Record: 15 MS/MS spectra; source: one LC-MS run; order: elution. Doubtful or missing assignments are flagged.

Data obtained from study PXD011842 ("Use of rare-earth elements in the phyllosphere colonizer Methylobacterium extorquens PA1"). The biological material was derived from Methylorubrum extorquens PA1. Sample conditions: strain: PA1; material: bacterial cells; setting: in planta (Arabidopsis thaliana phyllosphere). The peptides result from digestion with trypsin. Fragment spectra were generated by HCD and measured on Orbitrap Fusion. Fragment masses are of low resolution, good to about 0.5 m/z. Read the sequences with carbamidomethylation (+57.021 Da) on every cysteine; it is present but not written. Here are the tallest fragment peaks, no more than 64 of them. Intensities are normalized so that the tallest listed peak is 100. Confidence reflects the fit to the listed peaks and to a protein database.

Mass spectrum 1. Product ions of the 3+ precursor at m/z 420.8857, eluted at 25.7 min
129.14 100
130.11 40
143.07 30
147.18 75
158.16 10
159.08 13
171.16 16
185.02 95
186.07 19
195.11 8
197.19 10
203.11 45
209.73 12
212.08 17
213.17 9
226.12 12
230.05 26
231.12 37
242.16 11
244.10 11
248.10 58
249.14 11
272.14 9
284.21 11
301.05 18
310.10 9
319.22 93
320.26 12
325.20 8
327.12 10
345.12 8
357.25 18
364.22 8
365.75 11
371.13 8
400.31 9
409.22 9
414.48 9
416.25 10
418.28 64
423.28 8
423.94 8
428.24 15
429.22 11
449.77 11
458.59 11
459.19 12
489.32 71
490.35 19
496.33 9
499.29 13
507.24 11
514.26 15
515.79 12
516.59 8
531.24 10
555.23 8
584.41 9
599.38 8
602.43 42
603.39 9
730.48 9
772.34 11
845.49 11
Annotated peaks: y1-H2O 129.14 | y1 147.18 | a2 203.11 | y4^2 209.73 | b2 231.12 | y2 248.10 | y3 319.22 | b3-H2O 327.12 | b3 345.12 | y7^2 365.75 | y4-H2O 400.31 | b4 416.25 | y4 418.28 | y8^2 423.28 | y5 489.32 | y5 isotope 490.35 | b10^2 507.24 | y10^2 515.79 | b5 531.24 | y6 602.43 | y6 isotope 603.39 | y7 730.48 | b7 772.34 | y8 845.49
Proposed peptide: DDNADKLAVATK (99%)
Mods: none | Molecular formula: C52H89N15O21 | Matched intensity: 56% | Observed mass: 1259.635 Da

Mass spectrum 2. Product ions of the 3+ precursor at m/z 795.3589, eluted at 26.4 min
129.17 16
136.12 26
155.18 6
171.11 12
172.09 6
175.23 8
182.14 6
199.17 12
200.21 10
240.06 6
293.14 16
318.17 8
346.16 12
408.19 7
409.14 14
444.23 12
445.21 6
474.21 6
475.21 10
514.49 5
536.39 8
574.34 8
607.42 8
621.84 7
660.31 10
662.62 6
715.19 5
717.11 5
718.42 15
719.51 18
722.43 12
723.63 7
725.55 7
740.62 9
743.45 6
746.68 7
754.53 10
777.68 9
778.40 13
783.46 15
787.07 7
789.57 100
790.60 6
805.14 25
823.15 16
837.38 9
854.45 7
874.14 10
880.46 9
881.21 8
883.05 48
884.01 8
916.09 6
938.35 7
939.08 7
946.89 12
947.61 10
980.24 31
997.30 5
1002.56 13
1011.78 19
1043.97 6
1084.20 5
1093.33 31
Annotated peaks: immonium Y 136.12 | b3-NH3 346.16 | y4 408.19 | b4-H2O 474.21 | b4-NH3 475.21 | y5 536.39 | y6 607.42 | b6-NH3 660.31 | y7 722.43 | y7 isotope 723.63 | y14^2 740.62 | precursor-H2O^3 789.57 | y15^2 805.14 | b15-H2O^2 823.15 | y8 837.38 | y16^2 854.45 | y17-H2O^2 874.14 | b16-H2O^2 880.46 | y17^2 883.05 | y18^2 946.89 | b18-H2O^2 980.24 | y19-H2O^2 1002.56 | y19^2 1011.78 | b19-H2O^2 1043.97 | y20^2 1093.33
Proposed peptide: QAYEQGVETARENAN[Deamidated]DAQKSSS (90%); alternatively QAYEQGVETAREN[Deamidated]ANDAQKSSS (10%)
Mods: deamidation on N15 | Molecular formula: C95H150N30O42 | Matched intensity: 57% | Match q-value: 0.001 | Protein match: Granule-associated protein (gap, A0A1S1P557) | Protein positions: 137-158 | Observed mass: 2383.055 Da

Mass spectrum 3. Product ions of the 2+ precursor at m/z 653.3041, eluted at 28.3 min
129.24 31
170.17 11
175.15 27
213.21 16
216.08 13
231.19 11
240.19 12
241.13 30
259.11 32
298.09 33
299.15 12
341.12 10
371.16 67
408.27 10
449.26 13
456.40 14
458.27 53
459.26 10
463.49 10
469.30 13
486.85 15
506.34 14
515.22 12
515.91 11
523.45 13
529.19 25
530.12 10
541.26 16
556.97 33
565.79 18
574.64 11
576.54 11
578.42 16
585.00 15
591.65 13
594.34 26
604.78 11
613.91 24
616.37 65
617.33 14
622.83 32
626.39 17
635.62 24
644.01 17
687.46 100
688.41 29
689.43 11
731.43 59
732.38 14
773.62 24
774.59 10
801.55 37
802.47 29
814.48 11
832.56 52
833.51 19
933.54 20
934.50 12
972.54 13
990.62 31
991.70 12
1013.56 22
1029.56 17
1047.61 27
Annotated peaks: y1 175.15 | a3 231.19 | b3-H2O 241.13 | b3 259.11 | b4-H2O 298.09 | y3 371.16 | y4 458.27 | y4 isotope 459.26 | y5 529.19 | y5 isotope 530.12 | y6 616.37 | y6 isotope 617.33 | y7 731.43 | y7 isotope 732.38 | y8-H2O 814.48 | y8 832.56 | y8 isotope 833.51 | y9 933.54 | y9 isotope 934.50 | y10-H2O 972.54 | y10 990.62 | y10 isotope 991.70 | y11-H2O 1029.56 | y11 1047.61
Proposed peptide: [Carbamyl]-GGTGGTTDSASPVR (85%)
Mods: carbamylation on the N-terminus | Molecular formula: C50H84N18O23 | Matched intensity: 46% | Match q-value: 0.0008 | Observed mass: 1304.594 Da

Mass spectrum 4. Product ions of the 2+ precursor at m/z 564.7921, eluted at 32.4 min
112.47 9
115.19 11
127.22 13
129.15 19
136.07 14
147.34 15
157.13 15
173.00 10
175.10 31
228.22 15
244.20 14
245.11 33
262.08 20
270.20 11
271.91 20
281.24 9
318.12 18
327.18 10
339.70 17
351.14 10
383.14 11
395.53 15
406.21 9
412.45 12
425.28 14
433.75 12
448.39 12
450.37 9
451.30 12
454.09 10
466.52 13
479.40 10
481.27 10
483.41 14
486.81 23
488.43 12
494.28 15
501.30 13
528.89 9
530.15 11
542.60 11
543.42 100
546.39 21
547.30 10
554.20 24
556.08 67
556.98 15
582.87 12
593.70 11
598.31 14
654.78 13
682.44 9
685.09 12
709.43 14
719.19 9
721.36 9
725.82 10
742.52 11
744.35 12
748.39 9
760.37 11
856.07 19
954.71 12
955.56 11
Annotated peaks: a1 129.15 | b1 157.13 | y1 175.10 | b2 228.22 | b3-H2O 281.24 | y8^2 451.30 | y9^2 486.81 | y4 543.42 | precursor-H2O^2 556.08 | b7 742.52
Proposed peptide: [Carbamyl]-LAAATDRPDR (85%)
Mods: carbamylation on the N-terminus | Molecular formula: C45H77N17O17 | Matched intensity: 30% | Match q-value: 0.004 | Observed mass: 1127.570 Da

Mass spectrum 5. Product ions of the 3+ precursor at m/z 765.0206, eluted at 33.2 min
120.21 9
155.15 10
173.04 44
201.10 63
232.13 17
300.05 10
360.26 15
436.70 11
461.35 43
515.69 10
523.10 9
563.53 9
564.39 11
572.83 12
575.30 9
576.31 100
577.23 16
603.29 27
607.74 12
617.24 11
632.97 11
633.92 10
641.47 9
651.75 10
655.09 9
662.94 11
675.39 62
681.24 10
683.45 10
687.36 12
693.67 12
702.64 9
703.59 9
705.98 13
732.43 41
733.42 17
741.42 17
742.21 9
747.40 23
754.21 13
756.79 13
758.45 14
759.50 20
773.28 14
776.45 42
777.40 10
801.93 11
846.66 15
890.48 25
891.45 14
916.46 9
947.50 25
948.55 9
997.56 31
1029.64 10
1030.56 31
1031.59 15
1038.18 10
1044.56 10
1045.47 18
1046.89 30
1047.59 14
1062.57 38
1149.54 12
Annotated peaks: immonium F 120.21 | a2 173.04 | b2 201.10 | y2 232.13 | y3 360.26 | y4 461.35 | b10^2 572.83 | y11^2 575.30 | y5 576.31 | y5 isotope 577.23 | b5 603.29 | y6 675.39 | b13^2 702.64 | b6 732.43 | b6 isotope 733.42 | y7-H2O 758.45 | y7 776.45 | y7 isotope 777.40 | y8 890.48 | y8 isotope 891.45 | b8 916.46 | y9 947.50 | y9 isotope 948.55 | y18^2 997.56 | b9 1030.56 | y19-H2O^2 1038.18 | y10-H2O 1044.56 | y10-NH3 1045.47 | y19^2 1046.89 | y10 1062.57 | y11 1149.54
Proposed peptide: AEVFREPSNNSN[Deamidated]GNTVDTQGR (90%); alternatively AEVFREPSNNSNGN[Deamidated]TVDTQGR (5%)
Mods: deamidation on N12 | Molecular formula: C92H145N31O38 | Matched intensity: 67% | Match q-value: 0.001 | Protein match: SMP-30/gluconolactonase/LRE family protein (KEC54_03375, A0AAX3WJ76) | Protein positions: 87-107 | Observed mass: 2292.040 Da

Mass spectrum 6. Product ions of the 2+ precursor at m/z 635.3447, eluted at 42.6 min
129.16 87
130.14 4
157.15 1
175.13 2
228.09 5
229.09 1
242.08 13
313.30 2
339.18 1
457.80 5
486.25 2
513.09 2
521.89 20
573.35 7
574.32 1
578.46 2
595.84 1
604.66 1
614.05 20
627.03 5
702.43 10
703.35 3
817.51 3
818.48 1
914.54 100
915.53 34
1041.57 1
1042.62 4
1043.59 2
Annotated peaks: y1-H2O 157.15 | y1 175.13 | b2 228.09 | b3-NH3 339.18 | y8^2 457.80 | y9^2 521.89 | y5 573.35 | y5 isotope 574.32 | y6 702.43 | y6 isotope 703.35 | y7 817.51 | y7 isotope 818.48 | y8 914.54 | y8 isotope 915.53 | y9 1042.62 | y9 isotope 1043.59
Proposed peptide: [Carbamyl]-ALKPDESPTLR (80%)
Observed mass: 1268.675 Da

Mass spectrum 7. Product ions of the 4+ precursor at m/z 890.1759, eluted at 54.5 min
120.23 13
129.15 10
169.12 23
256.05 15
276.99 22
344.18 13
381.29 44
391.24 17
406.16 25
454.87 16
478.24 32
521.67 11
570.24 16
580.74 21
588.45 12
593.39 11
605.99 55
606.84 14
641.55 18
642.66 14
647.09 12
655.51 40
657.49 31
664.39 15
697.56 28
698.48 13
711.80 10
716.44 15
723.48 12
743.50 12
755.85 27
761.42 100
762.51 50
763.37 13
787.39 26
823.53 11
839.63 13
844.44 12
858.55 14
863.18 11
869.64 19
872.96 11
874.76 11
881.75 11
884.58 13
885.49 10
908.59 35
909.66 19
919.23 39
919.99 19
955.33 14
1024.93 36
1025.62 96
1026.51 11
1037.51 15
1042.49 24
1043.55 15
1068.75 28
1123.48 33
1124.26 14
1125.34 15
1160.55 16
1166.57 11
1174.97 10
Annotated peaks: immonium F 120.23 | y1-H2O 129.15 | b3-H2O 256.05 | y7^2 381.29 | y3 391.24 | y8^2 454.87 | y4 478.24 | b11^2 521.67 | b6-H2O or b12^2 570.24 | y5 593.39 | b13^2 605.99 | y6 664.39 | b7 716.44 | y7 761.42 | y7 isotope 762.51 | b8 787.39 | b9 884.58 | y8 908.59 | y8 isotope 909.66 | b10 955.33 | y9 1037.51 | b11 1042.49 | b11 isotope 1043.55 | y10 1166.57
Proposed peptide: TGDDAQKAPASPAIITN[Deamidated]KAPDPVMEEFPADSPM[Oxidation]K via the M+1 peak (85%)
Mods: deamidation on N17 and oxidation on M33 | Molecular formula: C153H242N38O55S2 | Matched intensity: 43% | Protein match: Pyruvate dehydrogenase E1 component subunit beta (pdhB, A0A2N9AQK6) | Protein positions: 125-158 | Observed mass: 3556.674 Da (M+1 peak)

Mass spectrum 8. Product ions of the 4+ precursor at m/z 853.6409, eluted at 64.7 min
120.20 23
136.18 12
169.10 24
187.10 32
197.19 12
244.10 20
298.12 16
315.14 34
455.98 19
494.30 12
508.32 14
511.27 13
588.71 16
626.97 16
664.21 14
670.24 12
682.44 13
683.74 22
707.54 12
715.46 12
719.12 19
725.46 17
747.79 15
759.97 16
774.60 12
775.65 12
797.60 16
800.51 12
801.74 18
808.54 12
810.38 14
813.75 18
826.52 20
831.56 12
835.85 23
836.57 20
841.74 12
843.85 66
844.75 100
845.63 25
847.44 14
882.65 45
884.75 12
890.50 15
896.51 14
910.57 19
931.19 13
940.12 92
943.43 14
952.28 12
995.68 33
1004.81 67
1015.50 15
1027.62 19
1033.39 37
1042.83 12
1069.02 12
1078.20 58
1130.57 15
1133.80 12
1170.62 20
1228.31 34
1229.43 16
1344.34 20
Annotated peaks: immonium F 120.20 | b2-H2O 169.10 | b2 187.10 | b3-NH3 298.12 | b3 315.14 | b5-NH3 494.30 | y10^2 508.32 | b5 511.27 | y19^3 670.24 | y7 715.46 | b7 725.46 | y15^2 797.60 | b8-H2O 808.54 | b8 826.52 | b16-H2O^2 844.75 | y17^2 882.65 | y18^2 940.12 | y19-H2O^2 995.68 | y19^2 1004.81 | y10 1015.50 | y29^3 1033.39 | y20^2 1078.20 | y11 1130.57 | y22^2 1170.62 | y23^2 1228.31 | y25^2 1344.34
Proposed peptide: ADQPVTLTMDGQFEN[Deamidated]GLVQHVDGDQGHSASEK (95%)
Mods: deamidation on N15 | Molecular formula: C142H219N41O55S | Matched intensity: 56% | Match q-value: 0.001 | Observed mass: 3410.534 Da

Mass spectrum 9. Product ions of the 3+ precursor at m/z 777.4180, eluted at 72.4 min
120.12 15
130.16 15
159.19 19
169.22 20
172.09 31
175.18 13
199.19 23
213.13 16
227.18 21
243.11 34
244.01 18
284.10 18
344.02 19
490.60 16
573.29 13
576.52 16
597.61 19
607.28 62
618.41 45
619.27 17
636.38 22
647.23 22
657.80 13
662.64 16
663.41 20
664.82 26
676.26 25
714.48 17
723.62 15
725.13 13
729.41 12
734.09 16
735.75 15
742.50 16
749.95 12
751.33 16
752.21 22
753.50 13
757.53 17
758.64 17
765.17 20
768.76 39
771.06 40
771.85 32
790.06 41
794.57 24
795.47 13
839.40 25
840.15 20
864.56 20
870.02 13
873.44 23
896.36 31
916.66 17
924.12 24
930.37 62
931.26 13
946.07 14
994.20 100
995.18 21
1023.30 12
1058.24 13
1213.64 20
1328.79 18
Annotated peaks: b2 172.09 | y1 175.18 | b3 243.11 | b4 344.02 | b10^2 490.60 | y10^2 618.41 | y5 676.26 | b8 752.21 | y13^2 790.06 | y14^2 839.40 | y15^2 896.36 | y17^2 994.20
Proposed peptide: [Carbamyl]-GAATPVLVIDDHPIVLQGCRR (65%)
Observed mass: 2329.232 Da

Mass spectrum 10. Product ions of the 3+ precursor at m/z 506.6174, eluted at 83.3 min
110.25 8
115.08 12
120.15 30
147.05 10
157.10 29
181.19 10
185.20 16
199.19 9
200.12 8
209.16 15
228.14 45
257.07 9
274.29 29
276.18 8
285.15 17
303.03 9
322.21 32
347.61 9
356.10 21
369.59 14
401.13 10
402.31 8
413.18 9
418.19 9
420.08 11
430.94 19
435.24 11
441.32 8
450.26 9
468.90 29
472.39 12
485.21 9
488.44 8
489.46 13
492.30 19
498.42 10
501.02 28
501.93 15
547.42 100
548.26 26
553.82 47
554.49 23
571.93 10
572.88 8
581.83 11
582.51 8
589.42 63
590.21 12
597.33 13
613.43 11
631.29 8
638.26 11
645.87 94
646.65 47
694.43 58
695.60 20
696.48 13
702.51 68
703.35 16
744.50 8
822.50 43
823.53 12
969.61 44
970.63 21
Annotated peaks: immonium H 110.25 | b1 115.08 | immonium F 120.15 | y1 147.05 | b2 228.14 | y4^2 274.29 | y3 450.26 | y4 547.42 | y4 isotope 548.26 | y8^2 553.82 | y9^2 589.42 | y10^2 645.87 | y5 694.43 | y5 isotope 695.60 | y11^2 702.51 | y6 822.50 | y6 isotope 823.53 | y7 969.61 | y7 isotope 970.63
Proposed peptide: [Carbamyl]-ALLAHFKFPFRQ (80%)
Observed mass: 1516.830 Da

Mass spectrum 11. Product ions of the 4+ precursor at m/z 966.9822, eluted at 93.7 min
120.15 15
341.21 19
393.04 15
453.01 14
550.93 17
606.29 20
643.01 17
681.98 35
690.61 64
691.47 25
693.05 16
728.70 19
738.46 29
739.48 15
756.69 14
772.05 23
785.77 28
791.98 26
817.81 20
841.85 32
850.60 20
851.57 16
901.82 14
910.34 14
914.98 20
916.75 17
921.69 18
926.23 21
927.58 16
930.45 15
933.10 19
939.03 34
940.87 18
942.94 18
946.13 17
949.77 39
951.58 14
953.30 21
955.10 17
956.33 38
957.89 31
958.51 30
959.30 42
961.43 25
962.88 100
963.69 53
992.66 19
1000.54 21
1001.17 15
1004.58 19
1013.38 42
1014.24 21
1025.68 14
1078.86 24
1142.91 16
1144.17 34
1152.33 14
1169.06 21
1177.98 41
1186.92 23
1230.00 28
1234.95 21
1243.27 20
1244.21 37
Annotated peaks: immonium F 120.15 | y5^2 341.21 | y3 453.01 | y11^2 606.29 | y13^2 690.61 | y6 738.46 | y6 isotope 739.48 | b14^2 791.98 | b18^2 1013.38 | b19^2 1078.86 | b21^2 1186.92 | b22^2 1243.27
Proposed peptide: QGVRYPVLEGLDVRDPETMESLPADGTSLGEVMFR via the M+1 peak (75%)
Observed mass: 3863.900 Da (M+1 peak)

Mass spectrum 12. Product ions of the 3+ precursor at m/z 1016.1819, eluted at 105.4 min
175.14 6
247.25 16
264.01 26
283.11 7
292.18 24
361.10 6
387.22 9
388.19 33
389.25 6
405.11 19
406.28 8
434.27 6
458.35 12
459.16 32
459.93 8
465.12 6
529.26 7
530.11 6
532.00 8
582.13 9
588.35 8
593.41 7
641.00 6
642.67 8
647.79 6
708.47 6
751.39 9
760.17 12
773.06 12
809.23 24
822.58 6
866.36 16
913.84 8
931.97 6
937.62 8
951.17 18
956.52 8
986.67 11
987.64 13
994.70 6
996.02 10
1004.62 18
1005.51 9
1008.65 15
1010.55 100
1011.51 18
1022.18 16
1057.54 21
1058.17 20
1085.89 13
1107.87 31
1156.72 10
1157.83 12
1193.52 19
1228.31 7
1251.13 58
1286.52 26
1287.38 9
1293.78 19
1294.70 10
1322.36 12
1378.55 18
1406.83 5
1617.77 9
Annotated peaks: y1 175.14 | b2 292.18 | y3 361.10 | b3-H2O 387.22 | b3-NH3 388.19 | b3-NH3 isotope 389.25 | b3 405.11 | b4-H2O 458.35 | b4-NH3 459.16 | b5-H2O 529.26 | y6 588.35 | y7 751.39 | y14^2 809.23 | y15^2 866.36 | y17^2 951.17 | y18^2 or b10-H2O 986.67 | b10-NH3 987.64 | b10 1004.62 | b10 isotope 1005.51 | precursor-H2O^3 1010.55 | y19^2 1022.18 | b11-H2O or y20^2 1057.54 | y10 1156.72 | y23^2 1193.52 | y25^2 1286.52 | y11 1293.78 | y11 isotope 1294.70 | y27^2 1378.55 | y12 1406.83
Proposed peptide: QYLAAN[Deamidated]GDVAAAGLNPLLHYLEYGAVEGR (25%); alternatively QYLAANGDVAAAGLN[Deamidated]PLLHYLEYGAVEGR (10%)
Observed mass: 3045.524 Da

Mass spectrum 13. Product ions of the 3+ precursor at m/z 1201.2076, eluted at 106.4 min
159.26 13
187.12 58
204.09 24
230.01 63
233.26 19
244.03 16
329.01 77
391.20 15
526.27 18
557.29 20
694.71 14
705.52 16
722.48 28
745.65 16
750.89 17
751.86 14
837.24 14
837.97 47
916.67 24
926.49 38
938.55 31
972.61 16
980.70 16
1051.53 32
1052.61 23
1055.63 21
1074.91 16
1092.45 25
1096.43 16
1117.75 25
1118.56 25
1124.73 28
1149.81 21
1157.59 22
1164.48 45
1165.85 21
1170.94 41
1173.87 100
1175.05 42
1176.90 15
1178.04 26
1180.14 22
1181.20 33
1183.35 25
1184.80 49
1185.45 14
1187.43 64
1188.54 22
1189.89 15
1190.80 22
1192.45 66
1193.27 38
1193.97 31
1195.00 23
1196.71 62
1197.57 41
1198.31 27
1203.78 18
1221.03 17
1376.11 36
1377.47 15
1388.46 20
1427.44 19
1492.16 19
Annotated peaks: immonium W 159.26 | y2 204.09 | b1 230.01 | b2 329.01 | y9^2 526.27 | y6 722.48 | y7 837.24 | y8 938.55 | y9 1051.53 | y9 isotope 1052.61 | y10 1164.48 | b9-H2O 1183.35 | y23^2 1376.11 | y25^2 1492.16
Proposed peptide: [Carbamyl]-WVYQMTPHDEWDFDGINEMILTDQKFDGK (40%)
Observed mass: 3600.601 Da

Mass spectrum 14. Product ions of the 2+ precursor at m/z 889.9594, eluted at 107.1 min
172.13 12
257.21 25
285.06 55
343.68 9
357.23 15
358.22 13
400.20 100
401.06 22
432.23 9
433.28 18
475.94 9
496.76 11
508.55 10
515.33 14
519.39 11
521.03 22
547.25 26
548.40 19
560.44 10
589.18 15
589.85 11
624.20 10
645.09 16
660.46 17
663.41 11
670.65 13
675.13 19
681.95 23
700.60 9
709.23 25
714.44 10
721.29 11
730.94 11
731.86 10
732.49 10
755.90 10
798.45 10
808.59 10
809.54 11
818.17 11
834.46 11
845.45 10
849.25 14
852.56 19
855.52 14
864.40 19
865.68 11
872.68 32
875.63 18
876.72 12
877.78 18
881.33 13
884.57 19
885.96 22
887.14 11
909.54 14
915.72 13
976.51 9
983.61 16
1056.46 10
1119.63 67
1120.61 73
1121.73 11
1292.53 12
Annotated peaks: b2 172.13 | a3 257.21 | b3 285.06 | b4 400.20 | b4 isotope 401.06 | y3 432.23 | a5 519.39 | b5 547.25 | y9^2 560.44 | b6 660.46 | y5 709.23 | y6 808.59 | b8-H2O 852.56 | y7 909.54 | y9 1119.63
Proposed peptide: [Carbamyl]-AGIDFLPLTVNYQER (90%)
Mods: carbamylation on the N-terminus | Molecular formula: C80H123N21O25 | Matched intensity: 37% | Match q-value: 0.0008 | Protein match: Polyribonucleotide nucleotidyltransferase (pnp, A9W8P8) | Protein positions: 52-66 | Observed mass: 1777.904 Da

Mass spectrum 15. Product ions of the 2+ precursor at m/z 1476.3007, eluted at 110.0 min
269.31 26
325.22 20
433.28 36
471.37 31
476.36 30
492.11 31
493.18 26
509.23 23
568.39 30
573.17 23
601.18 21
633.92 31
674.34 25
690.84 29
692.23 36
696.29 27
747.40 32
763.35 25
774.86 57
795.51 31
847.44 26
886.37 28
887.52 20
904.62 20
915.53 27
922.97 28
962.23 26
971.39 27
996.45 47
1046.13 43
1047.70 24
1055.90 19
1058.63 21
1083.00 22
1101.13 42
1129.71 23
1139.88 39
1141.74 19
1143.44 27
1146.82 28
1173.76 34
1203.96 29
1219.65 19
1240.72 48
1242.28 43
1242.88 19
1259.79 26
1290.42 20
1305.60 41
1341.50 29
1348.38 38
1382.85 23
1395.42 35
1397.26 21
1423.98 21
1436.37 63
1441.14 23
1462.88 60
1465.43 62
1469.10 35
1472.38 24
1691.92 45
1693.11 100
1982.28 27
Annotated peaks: b5 492.11 | b6-H2O 573.17 | b7-H2O 674.34 | b7 692.23 | a8 763.35 | b9-H2O 886.37 | b9-H2O isotope 887.52 | b9 904.62 | y9 915.53 | y11 1143.44 | b11 1146.82 | y12 1240.72 | b12 1259.79 | y16 1691.92
Proposed peptide: TM[Oxidation]GADVTVIELLPQILPVEDAEIAGLAR via the M+1 peak (90%)
Mods: oxidation on M2 | Molecular formula: C130H220N32O43S | Matched intensity: 20% | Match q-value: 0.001 | Observed mass: 2950.587 Da (M+1 peak)